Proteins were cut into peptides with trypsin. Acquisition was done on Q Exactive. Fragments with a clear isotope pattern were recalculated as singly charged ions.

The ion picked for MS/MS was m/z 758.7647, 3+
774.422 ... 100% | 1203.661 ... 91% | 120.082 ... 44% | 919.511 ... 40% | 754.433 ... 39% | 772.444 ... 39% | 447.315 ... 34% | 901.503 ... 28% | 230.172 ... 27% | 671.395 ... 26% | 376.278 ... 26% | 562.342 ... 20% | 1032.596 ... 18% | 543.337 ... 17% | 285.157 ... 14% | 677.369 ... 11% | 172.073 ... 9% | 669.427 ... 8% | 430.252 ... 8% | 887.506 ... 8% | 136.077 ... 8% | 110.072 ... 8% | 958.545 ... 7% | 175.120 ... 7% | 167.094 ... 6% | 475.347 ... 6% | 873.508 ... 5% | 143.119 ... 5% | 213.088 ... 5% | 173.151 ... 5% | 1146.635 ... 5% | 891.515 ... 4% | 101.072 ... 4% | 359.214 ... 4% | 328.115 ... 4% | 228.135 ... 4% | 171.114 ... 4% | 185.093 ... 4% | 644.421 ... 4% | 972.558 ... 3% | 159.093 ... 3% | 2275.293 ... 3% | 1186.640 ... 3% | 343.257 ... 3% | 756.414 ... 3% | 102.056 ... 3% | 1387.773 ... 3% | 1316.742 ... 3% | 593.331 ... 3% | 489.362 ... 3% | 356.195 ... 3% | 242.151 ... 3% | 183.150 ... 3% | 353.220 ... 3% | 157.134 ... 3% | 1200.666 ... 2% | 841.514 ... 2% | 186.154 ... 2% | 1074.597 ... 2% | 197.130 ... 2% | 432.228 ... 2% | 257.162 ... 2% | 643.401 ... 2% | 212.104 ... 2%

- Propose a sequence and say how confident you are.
  [TMT6plex]-EALQTFINGLAIPDDAK[TMT6plex] (near certain, 99%)

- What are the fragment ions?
  y1 = 376.278 | y2 = 447.315 | y3 = 562.342 | y4 = 677.369 | y5 = 774.422 | y6 = 887.506 | y7 = 958.545 | b1 = 359.214 | b2 = 430.252 | b3 = 543.337 | b4 = 671.395 | b5 = 772.444 | b6 = 919.511 | b7 = 1032.596 | b8 = 1146.635 | b9 = 1203.661 | b10 = 1316.742 | b11 = 1387.773 | y5-H2O = 756.414 | b5-H2O = 754.433 | b6-H2O = 901.503 | b9-NH3 = 1186.640 | a4 = 643.401 | a6 = 891.515 | int. GL-CO = 143.119 | int. GL = 171.114 | int. NG = 172.073 | int. PD-CO = 185.093 | int. PD = 213.088 | int. IN = 228.135 | int. LQ = 242.151 | int. ING = 285.157 | int. PDD = 328.115 | int. NGLA = 356.195 | int. FING = 432.228 | Q immonium = 101.072 | E immonium = 102.056 | F immonium = 120.082 | cleaved tag = 230.172